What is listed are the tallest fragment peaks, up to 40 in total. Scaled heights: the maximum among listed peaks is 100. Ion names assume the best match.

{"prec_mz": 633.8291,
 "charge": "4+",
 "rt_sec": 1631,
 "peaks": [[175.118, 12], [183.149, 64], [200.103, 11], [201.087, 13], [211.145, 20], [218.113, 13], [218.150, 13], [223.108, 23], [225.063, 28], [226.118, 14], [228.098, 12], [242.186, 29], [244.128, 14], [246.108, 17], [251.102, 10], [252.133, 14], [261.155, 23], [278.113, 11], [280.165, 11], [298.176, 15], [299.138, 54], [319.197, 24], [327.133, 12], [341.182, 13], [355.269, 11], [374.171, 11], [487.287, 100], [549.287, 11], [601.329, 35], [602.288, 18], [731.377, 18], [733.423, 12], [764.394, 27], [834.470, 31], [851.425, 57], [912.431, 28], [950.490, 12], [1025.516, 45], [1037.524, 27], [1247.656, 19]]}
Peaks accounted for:
y2 +AK 218.15
y3 +T 319.20
y5 +PA 487.29
y6 +N 601.33
y7 +Y 764.39
y8 +S 851.43
y9 +V 950.49
y10 +S 1037.52
y12 +PI 1247.66
b2 +(cam)-TS 246.11
b2-H2O 228.10
a2 218.11
int. ATA-H2O 226.12
int. ATA 244.13
int. PIS-H2O 280.17
int. PIS 298.18
int. PATA 341.18
First choice: (cam)-TSETKHDTSLKPISVSYNPATAK (35%) or something unlisted (65%)
Neutral mass: 2531.287 Da

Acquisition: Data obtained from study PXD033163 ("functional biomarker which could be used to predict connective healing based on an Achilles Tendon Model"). The sample under study is from Homo sapiens. Recorded for this sample: material: Achilles tendon biopsy; clinical group: acute Achilles tendon rupture; method: C18 nanoLC, Q Exactive HF, data-dependent HCD. Protease for the digest: trypsin. Precursors were fragmented using HCD.